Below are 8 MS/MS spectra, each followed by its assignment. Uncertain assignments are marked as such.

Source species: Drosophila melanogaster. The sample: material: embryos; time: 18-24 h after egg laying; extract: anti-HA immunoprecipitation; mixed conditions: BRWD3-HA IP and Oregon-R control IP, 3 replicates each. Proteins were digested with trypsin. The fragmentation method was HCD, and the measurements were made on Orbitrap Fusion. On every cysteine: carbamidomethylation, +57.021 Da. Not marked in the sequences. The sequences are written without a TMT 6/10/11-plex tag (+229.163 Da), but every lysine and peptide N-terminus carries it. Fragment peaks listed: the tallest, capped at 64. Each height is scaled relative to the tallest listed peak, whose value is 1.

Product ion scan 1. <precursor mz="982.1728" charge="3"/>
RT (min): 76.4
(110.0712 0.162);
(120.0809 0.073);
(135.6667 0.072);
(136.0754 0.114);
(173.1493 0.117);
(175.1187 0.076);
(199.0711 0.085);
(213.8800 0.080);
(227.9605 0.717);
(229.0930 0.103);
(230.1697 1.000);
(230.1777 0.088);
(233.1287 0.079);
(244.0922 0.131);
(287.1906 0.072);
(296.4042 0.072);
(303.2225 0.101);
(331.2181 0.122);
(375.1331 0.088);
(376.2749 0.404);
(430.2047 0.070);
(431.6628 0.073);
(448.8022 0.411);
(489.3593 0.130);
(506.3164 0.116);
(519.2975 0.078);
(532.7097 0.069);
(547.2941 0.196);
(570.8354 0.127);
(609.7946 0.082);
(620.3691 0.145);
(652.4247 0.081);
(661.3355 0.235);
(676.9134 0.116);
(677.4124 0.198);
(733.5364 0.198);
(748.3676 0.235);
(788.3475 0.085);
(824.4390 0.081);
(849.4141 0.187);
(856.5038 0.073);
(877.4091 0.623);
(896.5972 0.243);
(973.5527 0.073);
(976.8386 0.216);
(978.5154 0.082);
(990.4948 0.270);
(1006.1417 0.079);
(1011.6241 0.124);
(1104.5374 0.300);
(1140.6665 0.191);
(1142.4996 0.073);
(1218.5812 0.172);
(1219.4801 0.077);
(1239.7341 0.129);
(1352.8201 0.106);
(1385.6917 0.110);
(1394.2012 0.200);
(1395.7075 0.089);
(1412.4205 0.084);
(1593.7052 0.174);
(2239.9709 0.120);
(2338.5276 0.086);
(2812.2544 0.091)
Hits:
* TSQ(deam)NSELNNMQDLVEDYKK: 95%
Intensity explained: 60%
Backbone bonds with an ion: 15 of 18
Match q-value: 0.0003
Matched peaks: 136.0754 = imm(Y) | 229.0930 = int NN | 230.1697 = cleaved tag | 244.0922 = int Q(deam)N | 303.2225 = a1 | 331.2181 = b1 | 375.1331 = int MQD | 376.2749 = y1 | 448.8022 = y3 2+ | 506.3164 = y4 2+ | 519.2975 = a3 | 547.2941 = b3 | 570.8354 = y5 2+ | 620.3691 = y6 2+ | 661.3355 = b4 | 676.9134 = y7 2+ | 733.5364 = y2 | 748.3676 = b5 | 849.4141 = a6 | 877.4091 = b6 | 896.5972 = y3 | 990.4948 = b7 | 1011.6241 = y4 | 1104.5374 = b8 | 1140.6665 = y5 | 1218.5812 = b9 | 1239.7341 = y6 | 1352.8201 = y7

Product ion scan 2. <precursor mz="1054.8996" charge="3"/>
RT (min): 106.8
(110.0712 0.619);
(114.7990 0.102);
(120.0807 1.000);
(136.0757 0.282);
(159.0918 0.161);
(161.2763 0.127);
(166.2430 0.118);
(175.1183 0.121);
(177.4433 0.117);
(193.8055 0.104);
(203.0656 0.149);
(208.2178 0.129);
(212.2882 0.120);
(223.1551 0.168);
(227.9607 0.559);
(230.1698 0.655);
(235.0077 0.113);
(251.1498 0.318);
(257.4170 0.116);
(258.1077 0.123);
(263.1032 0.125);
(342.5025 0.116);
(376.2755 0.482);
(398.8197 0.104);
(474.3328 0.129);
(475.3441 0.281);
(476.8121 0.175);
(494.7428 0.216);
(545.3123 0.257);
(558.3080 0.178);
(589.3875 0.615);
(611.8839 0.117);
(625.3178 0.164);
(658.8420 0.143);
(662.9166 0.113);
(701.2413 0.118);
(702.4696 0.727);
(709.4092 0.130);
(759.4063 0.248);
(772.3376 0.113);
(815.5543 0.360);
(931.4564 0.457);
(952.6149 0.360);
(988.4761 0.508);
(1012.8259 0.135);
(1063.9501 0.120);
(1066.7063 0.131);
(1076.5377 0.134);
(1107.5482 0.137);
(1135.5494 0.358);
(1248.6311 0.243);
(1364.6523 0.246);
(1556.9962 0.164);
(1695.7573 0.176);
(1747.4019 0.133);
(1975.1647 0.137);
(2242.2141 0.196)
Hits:
* LSDVDGDGFLDSDEFALALHLINVK selected as M+1: 99%
Intensity explained: 59%
Backbone bonds with an ion: 12 of 24
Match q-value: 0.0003
Matched peaks: 110.0712 = imm(H) | 120.0807 = imm(F) | 203.0656 = int SD | 223.1551 = int LH-CO | 230.1698 = cleaved tag | 251.1498 = int LH | 376.2755 = y1 | 475.3441 = y2 | 476.8121 = y6 2+ | 545.3123 = b3 | 589.3875 = y3 | 702.4696 = y4 | 759.4063 = b5 | 815.5543 = y5 | 931.4564 = b7 | 952.6149 = y6 | 988.4761 = b8 | 1107.5482 = a9 | 1135.5494 = b9 | 1248.6311 = b10

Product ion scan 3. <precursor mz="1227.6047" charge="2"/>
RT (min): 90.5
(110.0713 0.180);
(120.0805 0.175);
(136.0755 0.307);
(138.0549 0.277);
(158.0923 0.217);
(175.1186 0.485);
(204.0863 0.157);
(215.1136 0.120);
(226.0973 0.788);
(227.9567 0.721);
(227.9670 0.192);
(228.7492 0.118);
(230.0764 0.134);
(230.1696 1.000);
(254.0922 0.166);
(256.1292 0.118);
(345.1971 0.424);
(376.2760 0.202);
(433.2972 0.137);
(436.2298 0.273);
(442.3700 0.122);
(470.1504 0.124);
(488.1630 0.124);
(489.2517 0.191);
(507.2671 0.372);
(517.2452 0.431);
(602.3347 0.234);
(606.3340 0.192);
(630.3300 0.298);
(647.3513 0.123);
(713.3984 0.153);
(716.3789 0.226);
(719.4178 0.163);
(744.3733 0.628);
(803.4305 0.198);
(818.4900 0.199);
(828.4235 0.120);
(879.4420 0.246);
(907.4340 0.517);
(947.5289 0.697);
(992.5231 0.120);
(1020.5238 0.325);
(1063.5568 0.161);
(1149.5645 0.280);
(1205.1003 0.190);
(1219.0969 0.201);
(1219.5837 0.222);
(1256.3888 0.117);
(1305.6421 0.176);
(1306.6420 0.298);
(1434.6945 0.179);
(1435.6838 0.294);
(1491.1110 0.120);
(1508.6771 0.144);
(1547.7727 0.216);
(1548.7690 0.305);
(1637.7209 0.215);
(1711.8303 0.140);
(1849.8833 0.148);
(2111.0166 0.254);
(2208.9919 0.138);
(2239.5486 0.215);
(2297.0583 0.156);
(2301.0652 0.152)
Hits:
* DGS(fo)LNYIEENDEVLVAGFGR: 85%
* something else: 15%
Intensity explained: 58%
Backbone bonds with an ion: 14 of 19
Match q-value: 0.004
Matched peaks: 120.0805 = imm(F) | 136.0755 = imm(Y) | 158.0923 = y1-NH3 | 175.1186 = y1 | 215.1136 = y2-NH3 | 230.0764 = int ND | 230.1696 = cleaved tag | 345.1971 = b1 | 436.2298 = y4 | 488.1630 = int EEND | 489.2517 = a3 | 507.2671 = y5 | 517.2452 = b3 | 602.3347 = a4 | 606.3340 = y6 | 630.3300 = b4 | 716.3789 = a5 | 719.4178 = y7 | 744.3733 = b5 | 818.4900 = y8 | 879.4420 = a6 | 907.4340 = b6 | 947.5289 = y9 | 992.5231 = a7 | 1020.5238 = b7 | 1149.5645 = b8 | 1219.0969 = parent-NH3 2+ | 1305.6421 = y12 | 1434.6945 = y13 | 1547.7727 = y14 | 1548.7690 = y14 13C

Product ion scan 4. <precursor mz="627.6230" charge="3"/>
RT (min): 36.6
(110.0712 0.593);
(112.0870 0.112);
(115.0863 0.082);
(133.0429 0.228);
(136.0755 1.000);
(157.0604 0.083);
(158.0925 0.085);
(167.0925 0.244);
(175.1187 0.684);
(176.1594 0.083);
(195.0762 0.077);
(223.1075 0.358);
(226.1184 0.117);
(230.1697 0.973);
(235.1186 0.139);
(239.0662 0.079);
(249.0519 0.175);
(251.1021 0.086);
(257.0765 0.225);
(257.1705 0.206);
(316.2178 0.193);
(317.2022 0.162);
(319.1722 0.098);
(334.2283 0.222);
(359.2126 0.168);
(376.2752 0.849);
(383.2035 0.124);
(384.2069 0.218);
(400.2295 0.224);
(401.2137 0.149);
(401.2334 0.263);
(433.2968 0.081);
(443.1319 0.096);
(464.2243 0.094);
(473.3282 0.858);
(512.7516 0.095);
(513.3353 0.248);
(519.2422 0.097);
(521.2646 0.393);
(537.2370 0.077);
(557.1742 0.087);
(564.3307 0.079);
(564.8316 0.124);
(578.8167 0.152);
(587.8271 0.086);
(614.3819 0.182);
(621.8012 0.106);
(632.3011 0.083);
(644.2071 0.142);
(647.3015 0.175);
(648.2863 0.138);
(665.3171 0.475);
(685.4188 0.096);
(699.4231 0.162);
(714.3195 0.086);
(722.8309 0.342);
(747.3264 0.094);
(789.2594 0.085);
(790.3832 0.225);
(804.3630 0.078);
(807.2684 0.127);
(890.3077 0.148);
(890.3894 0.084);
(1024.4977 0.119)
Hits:
* ECEQNN(deam)NCEPK: 50%
* ECEQNNN(deam)CEPK: 35%
* something else: 15%
Matched peaks (top candidate): 133.0429 = imm(C(cam)) | 230.1697 = cleaved tag | 359.2126 = b1 | 376.2752 = y1 | 473.3282 = y2 | 519.2422 = b2 | 648.2863 = b3 | 890.3894 = b5

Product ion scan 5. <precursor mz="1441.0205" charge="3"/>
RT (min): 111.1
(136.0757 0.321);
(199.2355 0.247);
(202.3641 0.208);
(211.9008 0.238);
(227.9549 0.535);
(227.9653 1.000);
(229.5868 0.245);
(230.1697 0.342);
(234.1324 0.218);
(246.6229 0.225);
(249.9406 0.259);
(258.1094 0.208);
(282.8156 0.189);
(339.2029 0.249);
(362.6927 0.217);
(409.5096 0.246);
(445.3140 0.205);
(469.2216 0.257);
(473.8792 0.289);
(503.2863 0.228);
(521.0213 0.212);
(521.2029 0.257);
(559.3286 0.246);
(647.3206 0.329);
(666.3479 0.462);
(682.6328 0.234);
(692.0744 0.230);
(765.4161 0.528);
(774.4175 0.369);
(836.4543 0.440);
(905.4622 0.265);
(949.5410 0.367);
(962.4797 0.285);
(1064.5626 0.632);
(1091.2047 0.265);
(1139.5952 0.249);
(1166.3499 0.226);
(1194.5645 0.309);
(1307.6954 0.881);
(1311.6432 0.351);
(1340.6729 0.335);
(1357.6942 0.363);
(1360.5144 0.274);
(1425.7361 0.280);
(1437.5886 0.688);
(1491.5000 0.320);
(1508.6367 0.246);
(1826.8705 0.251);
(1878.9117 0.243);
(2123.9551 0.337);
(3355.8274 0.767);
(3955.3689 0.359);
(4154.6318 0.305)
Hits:
* LTDSGAMGYSVIVSATASDAAPLQYLAPYSGCAMGEYFR selected as M+1: 45%
* LTDSGAMGYSVIVSATASDAAPLQ(deam)YLAPYSGCAMGEYFR: 10%
* something else: 45%
Deamidation and a 13C precursor both add about 1 Da.
Matched peaks (top candidate): 136.0757 = imm(Y) | 230.1697 = cleaved tag | 559.3286 = b3 | 774.4175 = b6 | 905.4622 = b7 | 962.4797 = b8 | 1194.5645 = b10-H2O | 1311.6432 = b11 | 1437.5886 = y12 | 1508.6367 = y13

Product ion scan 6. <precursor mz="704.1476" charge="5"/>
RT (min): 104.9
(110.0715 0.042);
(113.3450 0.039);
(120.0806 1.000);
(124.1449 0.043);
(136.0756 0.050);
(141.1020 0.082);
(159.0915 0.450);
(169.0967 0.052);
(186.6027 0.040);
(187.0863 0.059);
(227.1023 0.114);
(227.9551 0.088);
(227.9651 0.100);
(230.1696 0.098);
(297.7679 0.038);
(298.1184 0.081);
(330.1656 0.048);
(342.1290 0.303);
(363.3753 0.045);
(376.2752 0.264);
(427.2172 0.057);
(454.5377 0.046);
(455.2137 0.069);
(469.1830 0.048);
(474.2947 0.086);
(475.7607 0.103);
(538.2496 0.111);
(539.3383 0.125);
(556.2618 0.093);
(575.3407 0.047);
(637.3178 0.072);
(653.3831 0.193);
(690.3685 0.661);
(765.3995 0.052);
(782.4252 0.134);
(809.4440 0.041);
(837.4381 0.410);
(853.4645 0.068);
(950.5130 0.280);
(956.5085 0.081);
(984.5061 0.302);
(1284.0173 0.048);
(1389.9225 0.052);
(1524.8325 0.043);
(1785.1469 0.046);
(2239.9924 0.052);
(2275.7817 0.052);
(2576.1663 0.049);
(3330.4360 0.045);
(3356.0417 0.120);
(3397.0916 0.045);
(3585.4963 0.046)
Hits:
* MITDFFPEDITVEWQWNGQPAENYK: 90%
Intensity explained: 78%
Backbone bonds with an ion: 11 of 24
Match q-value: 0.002
Matched peaks: 120.0806 = imm(F) | 136.0756 = imm(Y) | 141.1020 = int PA-CO | 159.0915 = imm(W) | 169.0967 = int PA | 227.1023 = int PE | 230.1696 = cleaved tag | 330.1656 = int ITD | 342.1290 = int PED | 376.2752 = y1 | 455.2137 = int PEDI | 474.2947 = b2 | 475.7607 = y6 2+ | 539.3383 = y2 | 556.2618 = int PEDIT | 575.3407 = b3 | 653.3831 = y3 | 690.3685 = b4 | 765.3995 = y4-NH3 | 782.4252 = y4 | 809.4440 = a5 | 837.4381 = b5 | 853.4645 = y5 | 950.5130 = y6 | 956.5085 = a6 | 984.5061 = b6

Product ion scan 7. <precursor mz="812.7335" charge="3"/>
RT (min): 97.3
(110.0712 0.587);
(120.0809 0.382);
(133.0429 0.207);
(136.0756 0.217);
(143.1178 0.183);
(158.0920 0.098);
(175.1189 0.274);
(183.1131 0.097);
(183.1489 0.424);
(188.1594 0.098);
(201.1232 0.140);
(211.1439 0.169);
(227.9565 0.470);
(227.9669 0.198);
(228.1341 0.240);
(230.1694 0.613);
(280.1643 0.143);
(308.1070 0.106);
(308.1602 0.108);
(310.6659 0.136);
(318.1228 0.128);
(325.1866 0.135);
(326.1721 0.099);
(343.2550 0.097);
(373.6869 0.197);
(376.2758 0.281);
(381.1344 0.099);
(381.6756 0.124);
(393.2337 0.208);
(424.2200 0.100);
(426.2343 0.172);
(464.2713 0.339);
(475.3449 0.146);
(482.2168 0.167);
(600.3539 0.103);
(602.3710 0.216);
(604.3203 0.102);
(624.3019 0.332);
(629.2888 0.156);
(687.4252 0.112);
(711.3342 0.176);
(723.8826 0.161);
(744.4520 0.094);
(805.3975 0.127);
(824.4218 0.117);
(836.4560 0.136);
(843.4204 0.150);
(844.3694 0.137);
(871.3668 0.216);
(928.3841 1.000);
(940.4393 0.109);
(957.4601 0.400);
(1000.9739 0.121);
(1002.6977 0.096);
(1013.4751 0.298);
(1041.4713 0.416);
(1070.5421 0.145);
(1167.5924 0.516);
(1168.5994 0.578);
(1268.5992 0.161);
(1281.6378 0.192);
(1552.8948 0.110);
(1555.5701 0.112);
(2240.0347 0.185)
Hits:
* YACSCGILNPINTLFFCR selected as M+1: 99%
Intensity explained: 63%
Backbone bonds with an ion: 15 of 17
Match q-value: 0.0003
Matched peaks: 120.0809 = imm(F) | 133.0429 = imm(C(cam)) | 136.0756 = imm(Y) | 158.0920 = y1-NH3 | 175.1189 = y1 | 183.1489 = int PI-CO | 211.1439 = int PI | 228.1341 = int LN | 230.1694 = cleaved tag | 308.1070 = int FC | 318.1228 = y2-NH3 | 325.1866 = int LNP | 393.2337 = b1 | 426.2343 = int PINT | 464.2713 = b2 | 482.2168 = y3 | 624.3019 = b3 | 629.2888 = y4 | 711.3342 = b4 | 843.4204 = y6 | 871.3668 = b5 | 928.3841 = b6 | 940.4393 = y7-NH3 | 957.4601 = y7 | 1013.4751 = y17-NH3 2+ | 1041.4713 = b7 | 1070.5421 = y8 | 1167.5924 = y9 | 1168.5994 = y9 13C | 1268.5992 = b9 | 1281.6378 = y10

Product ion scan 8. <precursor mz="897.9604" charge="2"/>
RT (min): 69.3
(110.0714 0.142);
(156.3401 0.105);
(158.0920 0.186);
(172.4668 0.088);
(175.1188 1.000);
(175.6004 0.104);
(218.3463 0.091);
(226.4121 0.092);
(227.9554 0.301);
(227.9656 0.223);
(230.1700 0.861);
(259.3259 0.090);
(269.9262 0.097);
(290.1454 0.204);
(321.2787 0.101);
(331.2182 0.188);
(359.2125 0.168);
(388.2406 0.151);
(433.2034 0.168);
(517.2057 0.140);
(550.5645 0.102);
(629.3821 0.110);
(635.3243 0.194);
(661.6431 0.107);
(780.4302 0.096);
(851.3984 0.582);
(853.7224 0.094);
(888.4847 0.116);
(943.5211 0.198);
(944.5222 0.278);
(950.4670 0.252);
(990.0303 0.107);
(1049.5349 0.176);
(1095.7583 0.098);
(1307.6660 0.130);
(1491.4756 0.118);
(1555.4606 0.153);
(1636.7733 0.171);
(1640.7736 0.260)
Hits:
* EEFTDVVIVNEDR selected as M+1: 99%
Intensity explained: 55%
Backbone bonds with an ion: 7 of 12
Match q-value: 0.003
Matched peaks: 158.0920 = y1-NH3 | 175.1188 = y1 | 230.1700 = cleaved tag | 290.1454 = y2 | 331.2182 = a1 | 359.2125 = b1 | 635.3243 = b3 | 851.3984 = b5 | 943.5211 = y8 | 944.5222 = y8 13C | 950.4670 = b6 | 1049.5349 = b7